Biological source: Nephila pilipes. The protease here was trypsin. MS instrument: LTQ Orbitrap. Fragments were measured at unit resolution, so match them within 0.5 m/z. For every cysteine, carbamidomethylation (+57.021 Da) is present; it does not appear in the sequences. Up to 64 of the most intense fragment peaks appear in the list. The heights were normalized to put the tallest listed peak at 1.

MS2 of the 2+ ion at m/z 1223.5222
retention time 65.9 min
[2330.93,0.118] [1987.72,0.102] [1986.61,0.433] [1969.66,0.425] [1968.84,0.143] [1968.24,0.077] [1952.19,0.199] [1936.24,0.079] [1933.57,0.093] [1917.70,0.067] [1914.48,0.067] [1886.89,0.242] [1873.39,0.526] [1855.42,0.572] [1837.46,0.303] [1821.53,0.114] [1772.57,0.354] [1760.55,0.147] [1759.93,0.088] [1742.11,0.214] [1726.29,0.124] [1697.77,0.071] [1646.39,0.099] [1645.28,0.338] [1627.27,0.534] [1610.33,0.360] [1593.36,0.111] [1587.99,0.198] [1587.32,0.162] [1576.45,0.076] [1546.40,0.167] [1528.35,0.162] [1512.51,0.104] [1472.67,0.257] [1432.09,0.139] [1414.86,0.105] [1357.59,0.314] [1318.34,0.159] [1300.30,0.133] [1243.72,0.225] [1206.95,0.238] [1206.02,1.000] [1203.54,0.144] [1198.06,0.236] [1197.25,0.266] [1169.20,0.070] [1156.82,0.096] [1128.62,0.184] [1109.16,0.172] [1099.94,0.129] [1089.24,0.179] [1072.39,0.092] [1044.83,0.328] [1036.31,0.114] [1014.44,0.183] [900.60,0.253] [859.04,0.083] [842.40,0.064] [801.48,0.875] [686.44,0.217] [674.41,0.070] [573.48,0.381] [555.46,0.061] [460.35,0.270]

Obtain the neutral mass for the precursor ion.
(m/z − 1.00728) × 2 = 2445.030 Da.

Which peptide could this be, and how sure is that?
1. DNQSDNGQDDNDNNVDILGDLR 99%

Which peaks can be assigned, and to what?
[(460.35, "y4"), (573.48, "y5"), (686.44, "y6"), (801.48, "y7"), (900.60, "y8"), (1014.44, "y9"), (1128.62, "y10"), (1243.72, "y11"), (1357.59, "y12"), (1472.67, "y13"), (1587.99, "y14"), (1772.57, "y16"), (1886.89, "y17"), (1044.83, "y19++"), (1109.16, "y20++"), (2330.93, "y21"), (674.41, "b6"), (1089.24, "b10"), (1203.54, "b11"), (1318.34, "b12"), (1546.40, "b14"), (1760.55, "b16"), (1986.61, "b18"), (555.46, "y5-H2O"), (1697.77, "y15-H2O"), (842.40, "b8-NH3"), (1072.39, "b10-NH3"), (1300.30, "b12-H2O"), (1528.35, "b14-H2O"), (1968.84, "b18-H2O"), (1987.72, "b18 13C")]

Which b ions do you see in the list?
b6, b10, b11, b12, b14, b16 and b18.

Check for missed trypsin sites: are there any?
None were missed.